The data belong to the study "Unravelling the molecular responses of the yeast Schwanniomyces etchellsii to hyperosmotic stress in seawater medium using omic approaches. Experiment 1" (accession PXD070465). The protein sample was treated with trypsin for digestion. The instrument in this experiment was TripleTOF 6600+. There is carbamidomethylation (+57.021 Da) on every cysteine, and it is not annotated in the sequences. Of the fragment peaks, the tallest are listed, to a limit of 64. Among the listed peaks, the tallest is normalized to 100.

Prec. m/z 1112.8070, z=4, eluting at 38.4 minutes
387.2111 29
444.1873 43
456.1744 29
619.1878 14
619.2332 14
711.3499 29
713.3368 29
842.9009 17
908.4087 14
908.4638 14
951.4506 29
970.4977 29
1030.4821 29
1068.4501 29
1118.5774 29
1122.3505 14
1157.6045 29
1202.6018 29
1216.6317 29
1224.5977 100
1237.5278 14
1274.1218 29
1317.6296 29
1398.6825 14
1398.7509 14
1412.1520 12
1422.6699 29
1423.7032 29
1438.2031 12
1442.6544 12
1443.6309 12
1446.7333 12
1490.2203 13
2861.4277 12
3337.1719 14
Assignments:
y7+: 908.4087
y8+: 1068.4501
y11+: 1422.6699
y20++: 1224.5977
y21++: 1274.1218
y22++: 1317.6296
b8+: 970.4977
b12++: 713.3368
b16++: 951.4506
b14-NH3++: 842.9009
int PVSC: 444.1873
int PDQDY: 619.2332
What it could be:
* WLSKPEQTPDQDYLLSVPVSCPLICVIQLCHYTVTCK: 0.60
* other: 0.40
Observed mass: 4447.199 Da